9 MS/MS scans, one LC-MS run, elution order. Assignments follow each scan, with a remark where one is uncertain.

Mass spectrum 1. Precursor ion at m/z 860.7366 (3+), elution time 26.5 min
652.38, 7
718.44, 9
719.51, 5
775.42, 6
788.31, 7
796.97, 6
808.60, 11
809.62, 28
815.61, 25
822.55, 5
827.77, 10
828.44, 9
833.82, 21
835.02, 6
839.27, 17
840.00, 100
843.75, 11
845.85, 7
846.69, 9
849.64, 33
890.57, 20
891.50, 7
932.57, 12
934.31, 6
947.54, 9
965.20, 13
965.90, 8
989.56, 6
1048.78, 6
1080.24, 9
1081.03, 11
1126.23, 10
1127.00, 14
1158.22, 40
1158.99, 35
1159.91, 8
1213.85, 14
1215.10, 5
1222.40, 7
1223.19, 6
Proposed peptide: HQGVMVGM[Oxidation]GQK[Carbamidomethyl]DSYVGDEAQSKR
Match confidence: 15%
Other candidates: HQGVMVGM[Oxidation]GQKD[Carbamidomethyl]SYVGDEAQSKR (15%)
Too few site-determining ions to place the modification firmly.
Peak annotations under the best match:
* 1158.22 = y(21)^2+
* 890.57 = y(8)
* 965.20 = y(17)^2+
* 1080.24 = y(19)^2+
* 718.44 = y(6)
* 845.85 = b(15)^2+
* 1222.40 = y(22)^2+
* 891.50 = y(8) iso1
* 652.38 = b(6)
* 989.56 = y(9)

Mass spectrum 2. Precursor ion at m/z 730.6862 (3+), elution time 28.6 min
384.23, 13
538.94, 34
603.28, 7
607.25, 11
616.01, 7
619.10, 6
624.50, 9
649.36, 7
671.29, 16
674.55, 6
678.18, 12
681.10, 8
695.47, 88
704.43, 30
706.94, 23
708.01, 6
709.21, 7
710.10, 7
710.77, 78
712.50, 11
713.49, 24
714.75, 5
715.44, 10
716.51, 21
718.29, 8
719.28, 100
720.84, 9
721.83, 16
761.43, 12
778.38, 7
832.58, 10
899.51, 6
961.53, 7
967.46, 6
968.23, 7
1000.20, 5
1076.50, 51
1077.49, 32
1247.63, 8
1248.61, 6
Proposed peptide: QKYEETHAELEASQK[Carbamyl]EAR
Match confidence: 40%
Peak annotations:
* 671.29 = b(11)-NH3^2+ or b(11)-H2O^2+
* 761.43 = y(6)
* 678.18 = b(5)
* 832.58 = y(7)
* 715.44 = b(12)^2+
* 961.53 = y(8)
* 674.55 = y(5)
* 967.46 = y(16)^2+

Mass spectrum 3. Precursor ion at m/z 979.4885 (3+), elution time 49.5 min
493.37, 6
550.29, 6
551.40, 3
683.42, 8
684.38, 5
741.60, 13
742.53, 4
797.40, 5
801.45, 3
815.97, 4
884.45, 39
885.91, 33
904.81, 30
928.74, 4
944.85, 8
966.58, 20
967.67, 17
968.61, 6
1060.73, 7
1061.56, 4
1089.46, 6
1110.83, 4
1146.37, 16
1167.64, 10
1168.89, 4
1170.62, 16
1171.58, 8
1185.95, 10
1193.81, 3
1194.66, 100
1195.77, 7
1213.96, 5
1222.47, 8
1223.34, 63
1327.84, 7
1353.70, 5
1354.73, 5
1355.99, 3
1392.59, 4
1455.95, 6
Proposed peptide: GPAGPIGPP[Oxidation]GPAGQP[Oxidation]GDKGEGGSP[Oxidation]GLP[Oxidation]GIAGPR
Match confidence: 30%
Peak annotations:
* 885.91 = b(20)^2+ or y(29)^3+
* 904.81 = y(30)^3+ or b(21)-H2O^2+
* 966.58 = y(10)
* 1170.62 = b(14)
* 741.60 = y(16)^2+
* 1167.64 = y(13)
* 683.42 = y(7)
* 1222.47 = y(27)^2+
* 1171.58 = b(14) iso1
* 1060.73 = y(23)^2+
* 1327.84 = y(29)^2+
* 493.37 = b(6)
* 550.29 = b(7)
* 1353.70 = y(15)
* 1354.73 = y(15) iso1
* 551.40 = b(7) iso1

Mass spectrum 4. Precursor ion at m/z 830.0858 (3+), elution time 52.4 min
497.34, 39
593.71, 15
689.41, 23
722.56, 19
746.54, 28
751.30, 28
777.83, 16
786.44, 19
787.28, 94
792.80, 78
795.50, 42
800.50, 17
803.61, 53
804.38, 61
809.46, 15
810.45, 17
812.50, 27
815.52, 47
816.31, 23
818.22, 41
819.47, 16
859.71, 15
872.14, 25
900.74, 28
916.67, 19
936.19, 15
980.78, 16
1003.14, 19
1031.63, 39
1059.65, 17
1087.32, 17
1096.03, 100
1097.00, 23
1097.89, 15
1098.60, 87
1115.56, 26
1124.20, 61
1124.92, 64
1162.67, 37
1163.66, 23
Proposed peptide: unknown

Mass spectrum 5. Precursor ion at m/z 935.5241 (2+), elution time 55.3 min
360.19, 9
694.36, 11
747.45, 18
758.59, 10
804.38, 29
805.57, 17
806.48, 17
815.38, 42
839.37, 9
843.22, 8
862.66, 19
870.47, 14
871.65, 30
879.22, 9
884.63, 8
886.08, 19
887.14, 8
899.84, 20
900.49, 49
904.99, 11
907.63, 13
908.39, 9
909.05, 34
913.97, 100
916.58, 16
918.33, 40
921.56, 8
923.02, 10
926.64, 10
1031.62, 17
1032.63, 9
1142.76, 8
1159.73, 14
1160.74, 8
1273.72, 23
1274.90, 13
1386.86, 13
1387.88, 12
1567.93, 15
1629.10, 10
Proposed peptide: IQLELNQVK[Carbamidomethyl]SEIDRK
Match confidence: 30%
Other candidates: IQLELNQVKSEID[Carbamidomethyl]RK (20%); IQLELNQVKSE[Carbamidomethyl]IDRK (20%)
Too few site-determining ions to place the modification firmly.
Peak annotations under the best match:
* 815.38 = y(13)^2+
* 1273.72 = y(10)
* 862.66 = b(14)^2+
* 747.45 = y(6)
* 1031.62 = y(8)
* 1567.93 = b(13)
* 1159.73 = y(9)
* 1386.86 = y(11)
* 1274.90 = y(10) iso1
* 1387.88 = y(11) iso1
* 694.36 = b(6)-NH3
* 1629.10 = y(13)
* 926.64 = prec-H2O^2+
* 758.59 = y(12)^2+
* 879.22 = y(14)^2+
* 1032.63 = y(8) iso1
* 1142.76 = y(9)-NH3
* 1160.74 = y(9) iso1
* 921.56 = b(8)-NH3

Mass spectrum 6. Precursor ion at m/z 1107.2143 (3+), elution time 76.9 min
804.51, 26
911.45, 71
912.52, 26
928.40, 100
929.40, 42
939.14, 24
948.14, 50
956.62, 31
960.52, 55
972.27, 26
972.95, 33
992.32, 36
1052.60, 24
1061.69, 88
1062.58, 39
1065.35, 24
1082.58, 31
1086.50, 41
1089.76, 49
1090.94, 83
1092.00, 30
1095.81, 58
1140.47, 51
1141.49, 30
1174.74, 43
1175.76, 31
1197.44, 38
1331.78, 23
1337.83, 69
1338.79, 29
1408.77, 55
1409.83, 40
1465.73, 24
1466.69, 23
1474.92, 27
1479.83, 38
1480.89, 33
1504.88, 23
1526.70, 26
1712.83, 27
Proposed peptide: [Carbamidomethyl]-QREEQAEPDGTEVADKAAYLTSLNSADLLK
Match confidence: 20%
Other candidates: QRE[Carbamidomethyl]EQAEPDGTEVADKAAYLTSLNSADLLK (5%); QREE[Carbamidomethyl]QAEPDGTEVADKAAYLTSLNSADLLK (5%); QREEQAE[Carbamidomethyl]PDGTEVADKAAYLTSLNSADLLK (5%)
Too few site-determining ions to place the modification firmly.
Peak annotations under the best match:
* 928.40 = b(7)
* 1061.69 = y(10)
* 1090.94 = y(21)^2+
* 1337.83 = y(12) or b(24)^2+
* 960.52 = y(9)
* 1408.77 = y(13)
* 1140.47 = b(9)
* 1174.74 = y(11)
* 929.40 = b(7) iso1
* 1409.83 = y(13) iso1
* 1062.58 = y(10) iso1
* 1479.83 = y(14)
* 1197.44 = b(10)
* 992.32 = b(18)^2+
* 1480.89 = y(14) iso1
* 956.62 = b(17)^2+
* 1175.76 = y(11) iso1
* 1141.49 = b(9) iso1
* 1712.83 = b(15)
* 1526.70 = b(13)
* 804.51 = y(15)^2+

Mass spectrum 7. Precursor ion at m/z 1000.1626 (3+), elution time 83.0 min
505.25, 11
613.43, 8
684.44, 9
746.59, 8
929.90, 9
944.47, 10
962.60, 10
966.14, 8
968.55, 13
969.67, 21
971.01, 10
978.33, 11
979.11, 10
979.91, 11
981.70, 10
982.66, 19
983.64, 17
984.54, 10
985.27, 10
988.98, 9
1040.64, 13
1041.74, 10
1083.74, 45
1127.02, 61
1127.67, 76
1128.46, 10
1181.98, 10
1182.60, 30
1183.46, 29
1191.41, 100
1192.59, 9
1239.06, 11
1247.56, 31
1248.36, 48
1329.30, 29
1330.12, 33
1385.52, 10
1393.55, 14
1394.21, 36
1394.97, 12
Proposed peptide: IVEYLQSYDEITAMTGDGVNDAPALK[Carbamidomethyl]K
Match confidence: 25%
Peak annotations:
* 1191.41 = y(22)^2+
* 1127.02 = y(21)^2+
* 1083.74 = y(20)^2+
* 1247.56 = y(23)^2+
* 1329.30 = y(24)^2+
* 1393.55 = y(25)^2+
* 968.55 = a(8)
* 505.25 = b(4)
* 962.60 = y(26)^3+
* 944.47 = y(18)^2+
* 684.44 = y(6)
* 613.43 = y(5)
* 746.59 = b(6)

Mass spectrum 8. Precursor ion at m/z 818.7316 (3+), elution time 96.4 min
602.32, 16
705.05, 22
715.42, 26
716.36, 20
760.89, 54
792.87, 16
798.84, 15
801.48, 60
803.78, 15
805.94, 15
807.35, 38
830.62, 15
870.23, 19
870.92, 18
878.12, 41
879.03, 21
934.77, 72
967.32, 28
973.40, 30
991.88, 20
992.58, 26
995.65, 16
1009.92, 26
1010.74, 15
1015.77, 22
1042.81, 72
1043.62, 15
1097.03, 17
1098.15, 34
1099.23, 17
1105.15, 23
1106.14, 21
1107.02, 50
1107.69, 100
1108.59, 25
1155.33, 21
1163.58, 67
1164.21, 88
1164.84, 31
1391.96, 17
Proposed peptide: KLETDISQIQGEMEDIVQEAR + a sodium ion in place of a proton (+21.982 Da) (site open)
Match confidence: 90%
Peak annotations:
* 934.77 = y(16)^2+
* 1042.81 = y(18)^2+
* 1163.58 = y(20)^2+
* 1107.02 = y(19)^2+
* 878.12 = y(15)^2+
* 715.42 = y(6)
* 1105.15 = b(19)^2+
* 705.05 = y(12)-H2O^2+
* 991.88 = y(17)^2+
* 870.23 = b(15)^2+
* 792.87 = b(14)-H2O^2+
* 602.32 = y(5)

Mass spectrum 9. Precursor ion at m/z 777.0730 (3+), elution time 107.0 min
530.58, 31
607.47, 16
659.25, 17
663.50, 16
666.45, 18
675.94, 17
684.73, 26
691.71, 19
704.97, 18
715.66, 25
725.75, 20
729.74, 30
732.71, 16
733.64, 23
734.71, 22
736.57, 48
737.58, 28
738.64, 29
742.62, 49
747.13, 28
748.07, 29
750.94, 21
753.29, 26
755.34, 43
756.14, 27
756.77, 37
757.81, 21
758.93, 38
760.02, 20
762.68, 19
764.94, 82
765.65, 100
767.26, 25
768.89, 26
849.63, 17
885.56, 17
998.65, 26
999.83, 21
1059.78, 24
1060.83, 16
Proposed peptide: QGTLEDQIISANPLLEAFGNAK
Match confidence: 85%
Bonds covered: 7 of 21 | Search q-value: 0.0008 | Specificity: one end was not made by the enzyme | Order taken from the database: Q1-I8, S10-N12, A17-K22
Peak annotations:
* 736.57 = y(7)
* 530.58 = y(10)^2+
* 737.58 = y(7) iso1
* 998.65 = b(9)
* 684.73 = b(13)^2+
* 1059.78 = y(10)
* 666.45 = y(13)^2+
* 885.56 = b(8)
* 849.63 = y(8)
* 1060.83 = y(10) iso1
* 607.47 = y(6)

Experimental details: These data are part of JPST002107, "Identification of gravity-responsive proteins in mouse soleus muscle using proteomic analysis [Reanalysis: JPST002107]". Derived from Mus musculus. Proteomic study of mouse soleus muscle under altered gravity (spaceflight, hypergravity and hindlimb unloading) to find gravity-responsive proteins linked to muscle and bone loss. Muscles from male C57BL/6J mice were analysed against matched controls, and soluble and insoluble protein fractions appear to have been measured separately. Recorded for this sample: strain: C57BL/6J; material: soleus muscle; treatment: hindlimb unloading. Digest: trypsin. The mass spectrometer used for acquisition was LTQ Orbitrap Elite. MS2 resolution: low (0.5 m/z tolerance).